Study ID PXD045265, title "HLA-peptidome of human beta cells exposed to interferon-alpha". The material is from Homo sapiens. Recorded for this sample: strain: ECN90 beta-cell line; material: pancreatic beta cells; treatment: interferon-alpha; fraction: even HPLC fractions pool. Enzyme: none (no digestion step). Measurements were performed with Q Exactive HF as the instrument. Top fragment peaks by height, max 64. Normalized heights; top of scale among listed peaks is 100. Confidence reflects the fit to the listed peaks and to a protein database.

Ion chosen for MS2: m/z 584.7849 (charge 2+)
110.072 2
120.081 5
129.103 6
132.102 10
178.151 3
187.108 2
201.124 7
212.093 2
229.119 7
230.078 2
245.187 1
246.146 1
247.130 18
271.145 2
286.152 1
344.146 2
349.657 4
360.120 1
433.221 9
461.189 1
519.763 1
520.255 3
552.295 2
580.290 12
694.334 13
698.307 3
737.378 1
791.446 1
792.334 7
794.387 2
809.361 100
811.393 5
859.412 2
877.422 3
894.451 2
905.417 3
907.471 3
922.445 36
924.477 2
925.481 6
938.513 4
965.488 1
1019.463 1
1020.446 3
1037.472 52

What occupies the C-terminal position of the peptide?
It is leucine or isoleucine (L/I).

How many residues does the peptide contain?
The peptide has 9 residues.

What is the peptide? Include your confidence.
REFFNDLDL
Estimated confidence: 99%
Next best: none

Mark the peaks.
132.102 (y1); 247.130 (y2); 286.152 (b2); 433.221 (b3); 580.290 (b4); 694.334 (b5); 809.361 (b6); 922.445 (b7); 1037.472 (b8); 229.119 (y2-18); 792.334 (b6-17); 905.417 (b7-17); 1019.463 (b8-18); 1020.446 (b8-17); 552.295 (a4); 894.451 (a7); 230.078 (internal-ND); 344.146 (internal-DLD); 120.081 (imm(F))